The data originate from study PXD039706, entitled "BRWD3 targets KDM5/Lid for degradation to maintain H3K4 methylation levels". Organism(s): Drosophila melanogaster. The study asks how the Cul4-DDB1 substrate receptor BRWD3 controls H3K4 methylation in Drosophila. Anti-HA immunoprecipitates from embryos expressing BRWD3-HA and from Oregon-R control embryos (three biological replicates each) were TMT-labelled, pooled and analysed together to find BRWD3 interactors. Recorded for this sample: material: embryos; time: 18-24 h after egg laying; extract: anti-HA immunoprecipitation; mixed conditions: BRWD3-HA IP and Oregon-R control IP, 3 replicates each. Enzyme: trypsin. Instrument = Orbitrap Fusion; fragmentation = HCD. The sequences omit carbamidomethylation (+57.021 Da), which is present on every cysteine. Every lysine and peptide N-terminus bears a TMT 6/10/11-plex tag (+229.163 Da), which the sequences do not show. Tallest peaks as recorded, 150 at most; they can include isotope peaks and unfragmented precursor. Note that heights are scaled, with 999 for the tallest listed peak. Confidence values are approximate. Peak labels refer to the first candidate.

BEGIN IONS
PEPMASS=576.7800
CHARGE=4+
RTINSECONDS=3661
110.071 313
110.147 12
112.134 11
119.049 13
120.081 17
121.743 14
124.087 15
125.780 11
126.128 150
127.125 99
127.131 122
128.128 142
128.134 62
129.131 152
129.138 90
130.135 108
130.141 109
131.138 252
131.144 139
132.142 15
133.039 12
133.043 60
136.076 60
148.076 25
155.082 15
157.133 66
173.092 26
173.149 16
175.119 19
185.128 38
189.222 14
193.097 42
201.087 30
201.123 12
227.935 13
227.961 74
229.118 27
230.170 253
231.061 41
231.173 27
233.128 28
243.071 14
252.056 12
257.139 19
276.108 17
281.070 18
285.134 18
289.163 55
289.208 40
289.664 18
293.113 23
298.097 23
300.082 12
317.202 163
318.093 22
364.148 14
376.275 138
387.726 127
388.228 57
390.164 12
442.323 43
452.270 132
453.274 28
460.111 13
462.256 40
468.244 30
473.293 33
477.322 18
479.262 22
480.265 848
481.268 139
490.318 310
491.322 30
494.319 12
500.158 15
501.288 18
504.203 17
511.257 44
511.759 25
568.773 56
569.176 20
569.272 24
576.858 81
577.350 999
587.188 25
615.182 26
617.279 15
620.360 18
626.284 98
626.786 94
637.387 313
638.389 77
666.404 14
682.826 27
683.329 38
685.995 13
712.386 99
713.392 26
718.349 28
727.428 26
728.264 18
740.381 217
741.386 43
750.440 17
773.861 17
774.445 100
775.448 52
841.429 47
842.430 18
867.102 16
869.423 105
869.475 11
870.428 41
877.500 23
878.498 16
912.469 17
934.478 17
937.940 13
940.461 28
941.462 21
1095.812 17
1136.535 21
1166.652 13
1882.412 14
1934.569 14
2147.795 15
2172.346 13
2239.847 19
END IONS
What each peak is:
110.071 → imm(H)
120.081 → imm(F)
126.128 → reporter
127.125 → reporter
127.131 → reporter
128.128 → reporter
128.134 → reporter
129.131 → reporter
129.138 → reporter
130.135 → reporter
130.141 → reporter
131.138 → reporter
131.144 → reporter
132.142 → reporter 13C
133.043 → imm(C(cam))
136.076 → imm(Y)
157.133 → internal AI-CO
173.092 → internal EA-CO
185.128 → internal AI
201.087 → internal EA
201.123 → internal ID-CO
229.118 → internal ID
230.170 → tag ion
231.061 → internal DD
231.173 → tag ion 13C
257.139 → internal HF-CO
285.134 → internal HF
289.208 → a_1
293.113 → internal YE
298.097 → internal CH
300.082 → internal DDS-H2O
317.202 → b_1
318.093 → internal DDS
364.148 → internal YEA
376.275 → y_1
387.726 → y_4²⁺
388.228 → y_4²⁺ 13C
390.164 → internal PYE
452.270 → a_2
453.274 → a_2 13C
462.256 → b_2-H2O
473.293 → y_2-NH3
480.265 → b_2
481.268 → b_2 13C
490.318 → y_2
491.322 → y_2 13C
500.158 → internal DSCH
511.257 → y_6²⁺
511.759 → y_6²⁺ 13C
568.773 → y_7²⁺
569.272 → y_7²⁺ 13C
617.279 → y_8-H2O²⁺
620.360 → y_3-NH3
626.284 → y_8²⁺
626.786 → y_8²⁺ 13C
637.387 → y_3
638.389 → y_3 13C
682.826 → y_9²⁺
683.329 → y_9²⁺ 13C
712.386 → a_4
713.392 → a_4 13C
718.349 → y_10²⁺
740.381 → b_4
741.386 → b_4 13C
773.861 → y_11-H2O²⁺
774.445 → y_4
775.448 → y_4 13C
841.429 → a_5
842.430 → a_5 13C
869.423 → b_5
870.428 → b_5 13C
912.469 → a_6
934.478 → y_5
940.461 → b_6
941.462 → b_6 13C
1136.535 → y_7
Call: SYPYEAIDDSCHFNK (high, 99%)
PTMs: only the fixed ones | Formula: C97[13C]8H152N22[15N]2O32S | Error: -1.1 ppm | Matched intensity: 76% | Neutral mass: 2303.091 Da | Residues the ladder does not order: P3-Y4